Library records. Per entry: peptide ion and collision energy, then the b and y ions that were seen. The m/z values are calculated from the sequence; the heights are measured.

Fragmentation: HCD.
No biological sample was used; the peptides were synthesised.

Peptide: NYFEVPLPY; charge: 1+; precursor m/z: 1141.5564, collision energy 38
pic 182.0812 intensité 2 y1
pic 278.1135 intensité 31 b2
pic 279.1339 intensité 100 y2
pic 392.2180 intensité 3 y3
pic 425.1819 intensité 42 b3
pic 489.2708 intensité 1 y4
pic 554.2245 intensité 6 b4
pic 653.2930 intensité 1 b5

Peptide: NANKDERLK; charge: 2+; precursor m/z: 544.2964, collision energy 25
pic 147.1128 intensité 29 y1
pic 186.0873 intensité 51 b2
pic 260.1969 intensité 36 y2
pic 300.1302 intensité 14 b3
pic 414.7016 intensité 11 b7^2
pic 416.2980 intensité 12 y3
pic 428.2252 intensité 10 b4
pic 451.7563 intensité 94 y7^2
pic 471.2436 intensité 30 b8^2
pic 487.2749 intensité 50 y8^2
pic 543.2521 intensité 88 b5
pic 545.3406 intensité 100 y4
pic 660.3675 intensité 63 y5
pic 672.2947 intensité 10 b6
pic 788.4625 intensité 38 y6
pic 902.5054 intensité 53 y7
pic 941.4799 intensité 11 b8

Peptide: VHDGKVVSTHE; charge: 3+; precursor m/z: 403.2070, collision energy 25
pic 148.0604 intensité 22 y1
pic 237.1346 intensité 61 b2
pic 269.1426 intensité 22 b5^2
pic 285.1194 intensité 24 y2
pic 286.6374 intensité 14 y5^2
pic 318.6768 intensité 37 b6^2
pic 336.1716 intensité 3 y6^2
pic 352.1616 intensité 10 b3
pic 368.2110 intensité 14 b7^2
pic 386.1670 intensité 13 y3
pic 400.2191 intensité 14 y7^2
pic 409.1830 intensité 8 b4
pic 428.7298 intensité 18 y8^2
pic 473.1991 intensité 88 y4
pic 486.2433 intensité 88 y9^2
pic 530.7803 intensité 10 b10^2
pic 537.2780 intensité 33 b5
pic 554.7727 intensité 53 y10^2
pic 572.2675 intensité 100 y5
pic 636.3464 intensité 10 b6
pic 671.3359 intensité 24 y6

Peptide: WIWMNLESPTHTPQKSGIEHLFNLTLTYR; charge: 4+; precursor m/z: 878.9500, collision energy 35
pic 175.1190 intensité 46 y1
pic 300.1707 intensité 56 b2
pic 338.1823 intensité 9 y2
pic 486.2500 intensité 12 b3
pic 552.3140 intensité 9 y4
pic 617.2905 intensité 15 b4
pic 639.3537 intensité 13 y10^2
pic 653.3617 intensité 29 y5
pic 766.4457 intensité 24 y6
pic 847.4467 intensité 9 y22^3
pic 878.4372 intensité 11 b22^3
pic 880.4887 intensité 43 y7
pic 896.4912 intensité 9 y15^2
pic 1009.0469 intensité 40 y17^2
pic 1027.5571 intensité 100 y8
pic 1059.5708 intensité 11 y18^2
pic 1128.1002 intensité 11 y19^2
pic 1140.6411 intensité 49 y9
pic 1178.6240 intensité 9 y20^2
pic 1270.6664 intensité 11 y22^2
pic 1277.7001 intensité 37 y10
pic 1576.8481 intensité 12 y13
pic 1663.8802 intensité 14 y14

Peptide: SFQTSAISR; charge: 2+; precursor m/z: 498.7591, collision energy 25
pic 175.1190 intensité 3 y1
pic 235.1077 intensité 43 b2
pic 262.1510 intensité 20 y2
pic 267.1557 intensité 1 y5^2
pic 363.1663 intensité 16 b3
pic 375.2350 intensité 14 y3
pic 381.7089 intensité 31 y7^2
pic 446.2722 intensité 17 y4
pic 455.2431 intensité 5 y8^2
pic 464.2140 intensité 9 b4
pic 533.3042 intensité 40 y5
pic 551.2460 intensité 1 b5
pic 622.2831 intensité 1 b6
pic 634.3519 intensité 100 y6
pic 735.3672 intensité 1 b7
pic 762.4105 intensité 92 y7
pic 822.3992 intensité 1 b8

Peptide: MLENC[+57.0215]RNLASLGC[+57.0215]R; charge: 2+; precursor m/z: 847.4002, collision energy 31
pic 175.1190 intensité 50 y1
pic 245.1318 intensité 33 b2
pic 374.1744 intensité 9 b3
pic 392.1711 intensité 25 y3
pic 488.2173 intensité 11 b4
pic 505.2551 intensité 10 y4
pic 592.2872 intensité 59 y5
pic 595.2762 intensité 8 b10^2
pic 603.7952 intensité 9 y10^2
pic 660.8166 intensité 100 y11^2
pic 663.3243 intensité 42 y6
pic 725.3379 intensité 9 y12^2
pic 776.4083 intensité 11 y7
pic 804.3491 intensité 9 b6
pic 890.4512 intensité 31 y8
pic 918.3920 intensité 9 b7
pic 1102.5132 intensité 18 b9
pic 1189.5453 intensité 37 b10
pic 1302.6293 intensité 21 b11
pic 1359.6508 intensité 9 b12

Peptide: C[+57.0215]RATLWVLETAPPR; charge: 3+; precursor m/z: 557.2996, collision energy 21
pic 175.1190 intensité 4 y1
pic 185.1159 intensité 2 y3^2
pic 271.1583 intensité 3 y5^2
pic 272.1717 intensité 3 y2
pic 369.2245 intensité 98 y3
pic 392.2216 intensité 14 y7^2
pic 394.6972 intensité 25 b6^2
pic 440.2616 intensité 42 y4
pic 444.2314 intensité 62 b7^2
pic 500.7735 intensité 47 b8^2
pic 541.3093 intensité 97 y5
pic 565.2948 intensité 40 b9^2
pic 602.3079 intensité 16 b5
pic 615.8186 intensité 20 b10^2
pic 651.3372 intensité 3 b11^2
pic 670.3519 intensité 100 y6
pic 783.4359 intensité 38 y7
pic 788.3872 intensité 44 b6
pic 887.4556 intensité 92 b7
pic 1000.5397 intensité 18 b8
pic 1129.5823 intensité 7 b9

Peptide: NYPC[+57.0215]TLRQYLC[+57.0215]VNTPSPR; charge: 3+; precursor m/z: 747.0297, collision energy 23
pic 175.1190 intensité 3 y1
pic 278.1135 intensité 9 b2
pic 456.2565 intensité 6 y4
pic 557.3042 intensité 4 y5
pic 655.3215 intensité 5 b10^2
pic 671.3471 intensité 8 y6
pic 735.3369 intensité 8 b11^2
pic 770.4155 intensité 3 y7
pic 852.9462 intensité 3 y14^2
pic 892.4164 intensité 3 b14^2
pic 930.4462 intensité 8 y8
pic 932.9615 intensité 5 y15^2
pic 981.4879 intensité 100 y16^2
pic 1063.0195 intensité 2 y17^2

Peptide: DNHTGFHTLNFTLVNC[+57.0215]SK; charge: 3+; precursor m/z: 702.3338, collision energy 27
pic 147.1128 intensité 21 y1
pic 230.0771 intensité 13 b2
pic 234.1448 intensité 13 y2
pic 367.1360 intensité 24 b3
pic 394.1755 intensité 13 y3
pic 455.6937 intensité 75 b8^2
pic 508.2184 intensité 48 y4
pic 512.2358 intensité 22 b9^2
pic 569.2573 intensité 100 b10^2
pic 607.2868 intensité 42 y5
pic 642.7914 intensité 38 b11^2
pic 720.3709 intensité 49 y6
pic 749.8573 intensité 28 b13^2
pic 819.4089 intensité 14 y14^2
pic 821.4186 intensité 74 y7
pic 869.9327 intensité 37 y15^2
pic 938.4622 intensité 13 y16^2
pic 968.4870 intensité 42 y8
pic 1082.5299 intensité 83 y9
pic 1195.6140 intensité 25 y10
pic 1296.6616 intensité 18 y11

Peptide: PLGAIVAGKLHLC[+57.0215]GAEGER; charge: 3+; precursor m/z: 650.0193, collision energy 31
pic 175.1190 intensité 17 y1
pic 181.0951 intensité 2 y3^2
pic 211.1441 intensité 32 b2
pic 268.1656 intensité 24 b3
pic 339.2027 intensité 45 b4
pic 361.1830 intensité 6 y3
pic 446.2031 intensité 3 y8^2
pic 452.2867 intensité 16 b5
pic 490.2256 intensité 3 y4
pic 514.7325 intensité 12 y9^2
pic 529.3295 intensité 3 b11^2
pic 551.3552 intensité 5 b6
pic 571.2746 intensité 4 y10^2
pic 618.2842 intensité 10 y6
pic 635.3221 intensité 5 y11^2
pic 663.8328 intensité 30 y12^2
pic 699.3513 intensité 53 y13^2
pic 748.8856 intensité 65 y14^2
pic 778.3148 intensité 19 y7
pic 805.4276 intensité 38 y15^2
pic 840.9462 intensité 12 y16^2
pic 869.4568 intensité 100 y17^2
pic 891.3989 intensité 17 y8
pic 925.9989 intensité 30 y18^2
pic 1028.4578 intensité 16 y9
pic 1141.5419 intensité 9 y10
pic 1326.6583 intensité 4 y12

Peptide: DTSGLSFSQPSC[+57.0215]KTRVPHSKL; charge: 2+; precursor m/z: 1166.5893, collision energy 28
pic 361.1354 intensité 7 b4
pic 474.2195 intensité 11 b5
pic 561.2515 intensité 10 b6
pic 581.3406 intensité 68 y5
pic 680.4090 intensité 7 y6
pic 708.3199 intensité 6 b7
pic 812.9330 intensité 19 y14^2
pic 836.5101 intensité 10 y7
pic 886.4672 intensité 24 y15^2
pic 923.4105 intensité 7 b9
pic 929.9833 intensité 36 y16^2
pic 937.5578 intensité 16 y8
pic 986.5253 intensité 6 y17^2
pic 993.4785 intensité 34 b18^2
pic 1015.0360 intensité 21 y18^2
pic 1036.9945 intensité 20 b19^2
pic 1058.5520 intensité 20 y19^2
pic 1101.0420 intensité 100 b20^2
pic 1109.0759 intensité 94 y20^2
pic 1409.7682 intensité 40 y12

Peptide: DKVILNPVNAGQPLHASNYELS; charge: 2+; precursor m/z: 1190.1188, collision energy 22
pic 244.1292 intensité 3 b2
pic 343.1976 intensité 9 b3
pic 456.2816 intensité 15 b4
pic 569.3657 intensité 24 b5
pic 683.4086 intensité 20 b6
pic 712.3148 intensité 3 y6
pic 780.4614 intensité 3 b7
pic 783.3519 intensité 5 y7
pic 834.4650 intensité 4 b16^2
pic 877.9810 intensité 3 b17^2
pic 879.5298 intensité 11 b8
pic 905.9396 intensité 3 y17^2
pic 920.4108 intensité 8 y8
pic 935.0025 intensité 8 b18^2
pic 993.5728 intensité 7 b9
pic 1016.5342 intensité 20 b19^2
pic 1019.0236 intensité 7 y19^2
pic 1064.6099 intensité 10 b10
pic 1068.5579 intensité 7 y20^2
pic 1081.0554 intensité 39 b20^2
pic 1121.6313 intensité 3 b11
pic 1130.5476 intensité 32 y10
pic 1132.6053 intensité 29 y21^2
pic 1137.5975 intensité 100 b21^2
pic 1249.6899 intensité 19 b12
pic 1315.6277 intensité 8 y12
pic 1386.6648 intensité 5 y13
pic 1500.7078 intensité 4 y14

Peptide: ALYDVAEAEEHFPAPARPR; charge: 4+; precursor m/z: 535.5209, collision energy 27
pic 175.1190 intensité 12 y1
pic 185.1284 intensité 61 b2
pic 382.7299 intensité 9 y7^2
pic 436.2266 intensité 8 y11^3
pic 502.9198 intensité 8 y13^3
pic 526.5988 intensité 42 y14^3
pic 559.6216 intensité 34 y15^3
pic 589.3149 intensité 13 y10^2
pic 597.9639 intensité 67 y16^3
pic 652.3184 intensité 100 y17^3
pic 653.8362 intensité 16 y11^2
pic 689.3547 intensité 41 y12^2
pic 753.8760 intensité 36 y13^2
pic 789.3946 intensité 60 y14^2
pic 838.9288 intensité 26 y15^2
pic 896.4423 intensité 22 y16^2
pic 962.4465 intensité 72 b9

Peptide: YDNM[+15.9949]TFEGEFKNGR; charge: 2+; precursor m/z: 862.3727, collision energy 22
pic 232.1404 intensité 9 y2
pic 346.1833 intensité 20 y3
pic 393.1405 intensité 11 b3
pic 540.1759 intensité 6 b4
pic 621.3467 intensité 18 y5
pic 723.3275 intensité 100 y12^2
pic 780.8410 intensité 16 y13^2
pic 807.4108 intensité 41 y7
pic 917.3345 intensité 12 b7
pic 936.4534 intensité 17 y8
pic 1083.5217 intensité 20 y9
pic 1184.5695 intensité 17 y10